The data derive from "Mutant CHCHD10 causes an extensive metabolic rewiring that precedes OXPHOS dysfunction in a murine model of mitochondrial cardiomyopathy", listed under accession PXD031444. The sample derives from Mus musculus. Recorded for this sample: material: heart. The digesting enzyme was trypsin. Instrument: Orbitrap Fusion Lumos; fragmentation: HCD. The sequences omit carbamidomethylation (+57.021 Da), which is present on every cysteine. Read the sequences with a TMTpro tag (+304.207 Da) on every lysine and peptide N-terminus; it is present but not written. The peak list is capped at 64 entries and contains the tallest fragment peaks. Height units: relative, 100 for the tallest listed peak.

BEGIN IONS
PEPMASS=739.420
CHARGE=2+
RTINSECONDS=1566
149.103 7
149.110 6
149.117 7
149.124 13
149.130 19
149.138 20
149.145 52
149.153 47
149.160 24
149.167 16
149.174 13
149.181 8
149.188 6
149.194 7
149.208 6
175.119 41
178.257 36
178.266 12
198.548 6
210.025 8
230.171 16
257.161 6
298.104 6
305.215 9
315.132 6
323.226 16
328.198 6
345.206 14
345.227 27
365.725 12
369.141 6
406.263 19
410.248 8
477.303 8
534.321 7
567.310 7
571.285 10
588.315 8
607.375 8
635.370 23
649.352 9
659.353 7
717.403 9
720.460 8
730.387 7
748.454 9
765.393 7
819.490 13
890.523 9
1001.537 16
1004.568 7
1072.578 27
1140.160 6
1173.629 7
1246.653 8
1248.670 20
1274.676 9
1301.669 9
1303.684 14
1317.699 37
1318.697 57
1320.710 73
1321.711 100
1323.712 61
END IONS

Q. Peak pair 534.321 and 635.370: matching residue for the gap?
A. Between the peaks lies a gap of 101.049, matching threonine (T), for which the residue mass is 101.048.

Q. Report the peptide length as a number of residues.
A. The peptide is 12 residues long.

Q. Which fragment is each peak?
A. 175.119 = y1 +R, 345.227 = y3 +AV, 588.315 = y5 +NE, 659.353 = y6 +A, 730.387 = y7 +A, 1001.537 = y10 +GTI, 1072.578 = y11 +A, 406.263 = b1 +T, 477.303 = b2 +A, 534.321 = b3 +G, 635.370 = b4 +T, 748.454 = b5 +I, 819.490 = b6 +A, 890.523 = b7 +A, 1004.568 = b8 +N, 257.161 = y2-NH3, 328.198 = y3-NH3, 571.285 = y5-NH3, 607.375 = a4, 720.460 = a5, 315.132 = int(ANE), 305.215 = whole tag

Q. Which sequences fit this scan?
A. TAGTIAANEAVR
How sure: very strong

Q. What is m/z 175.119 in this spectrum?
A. m/z 175.119 is labelled y1, which refers to the last residue (R), charge 1+.

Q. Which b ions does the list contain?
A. b1, b2, b3, b4, b5, b6, b7 and b8.

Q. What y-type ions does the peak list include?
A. y1, y3, y5, y6, y7, y10 and y11.